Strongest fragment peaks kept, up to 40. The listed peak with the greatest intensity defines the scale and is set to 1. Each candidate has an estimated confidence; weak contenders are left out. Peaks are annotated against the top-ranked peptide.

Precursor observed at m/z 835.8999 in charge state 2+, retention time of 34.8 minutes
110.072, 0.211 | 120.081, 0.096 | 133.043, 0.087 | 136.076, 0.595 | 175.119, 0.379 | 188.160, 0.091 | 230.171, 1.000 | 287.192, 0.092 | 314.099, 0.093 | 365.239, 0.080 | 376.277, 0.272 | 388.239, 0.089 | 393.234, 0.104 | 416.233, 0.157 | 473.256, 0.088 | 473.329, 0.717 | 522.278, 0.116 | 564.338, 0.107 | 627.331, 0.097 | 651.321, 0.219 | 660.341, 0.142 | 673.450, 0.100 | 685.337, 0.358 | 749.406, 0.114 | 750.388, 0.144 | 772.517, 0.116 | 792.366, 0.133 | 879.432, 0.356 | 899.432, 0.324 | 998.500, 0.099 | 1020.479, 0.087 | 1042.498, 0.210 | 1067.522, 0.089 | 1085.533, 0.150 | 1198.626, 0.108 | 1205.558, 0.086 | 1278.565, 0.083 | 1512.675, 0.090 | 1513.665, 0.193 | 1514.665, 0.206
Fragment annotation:
y1 +R	175.119
y5	792.366
y7 +VE	1020.479
y9 +EE	1278.565
b1 +[TMT6plex]-Y	393.234
b2 +E	522.278
b3 +E	651.321
b4 +V	750.388
b5 +E	879.432
b6 +Y	1042.498
b7 +Y	1205.558
a1	365.239
imm(Y)	136.076
tag ion	230.171
ID: [TMT6plex]-YEEVEYYYQR
Assignment confidence: 0.99
Alternatives: none close
Formula: C75[13C]4H108N15[15N]O24
Calculated mass: 1669.7827 Da
Intensity explained: 46%
Backbone bonds with an ion: 8 of 9
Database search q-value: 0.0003
Protein match: Kinesin light chain 1 (KLC1, Q07866)
Order taken from the database: Y8-Q9

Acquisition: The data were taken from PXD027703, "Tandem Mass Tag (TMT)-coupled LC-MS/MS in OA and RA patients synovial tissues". Species sampled: Homo sapiens. Sample details: run type: fraction series; material: synovial tissue; mixed groups: rheumatoid arthritis pools and osteoarthritis pools; extract: high pH reversed-phase peptide fraction. Protease: trypsin. MS/MS on Q Exactive, fragmentation by HCD.